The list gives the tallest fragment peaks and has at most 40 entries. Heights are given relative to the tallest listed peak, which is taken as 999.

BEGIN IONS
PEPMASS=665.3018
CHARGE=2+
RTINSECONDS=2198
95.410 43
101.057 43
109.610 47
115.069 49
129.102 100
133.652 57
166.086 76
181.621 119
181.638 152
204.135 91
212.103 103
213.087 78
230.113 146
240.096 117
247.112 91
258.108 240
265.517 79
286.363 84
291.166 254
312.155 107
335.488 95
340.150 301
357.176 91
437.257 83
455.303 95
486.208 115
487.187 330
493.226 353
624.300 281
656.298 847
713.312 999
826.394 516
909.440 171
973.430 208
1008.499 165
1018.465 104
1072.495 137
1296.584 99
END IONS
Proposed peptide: QEVM[Oxidation]IGYSDSGK
How sure: 0.99
Modifications: oxidation on M4
Mass error: -2.1 ppm
Backbone bonds with an ion: 7 of 11
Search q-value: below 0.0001
Neutral mass: 1328.589 Da
Order taken from the database: Q1-E2, G6-Y7, S8-D9, G11-K12
Explained peaks:
y1-H2O	129.102
y2	204.135
a2	230.113
b2-H2O	240.096
int. VM[Oxidation]	247.112
b2	258.108
y3	291.166
b3-NH3	340.150
b3	357.176
b4-NH3	487.187
y5	493.226
y7	713.312
y8	826.394
y9	973.430
y10-CH4SO	1008.499
y10	1072.495

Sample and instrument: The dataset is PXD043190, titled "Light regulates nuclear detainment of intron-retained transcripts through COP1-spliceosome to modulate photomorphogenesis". The sample was sourced from Arabidopsis thaliana. Experimental condition: genotype: DCS2 overexpression (YFP tag); treatment: immunoprecipitation bait DCS2 (YFP tag). Proteolysis was carried out with trypsin. Measured on Orbitrap Fusion (HCD).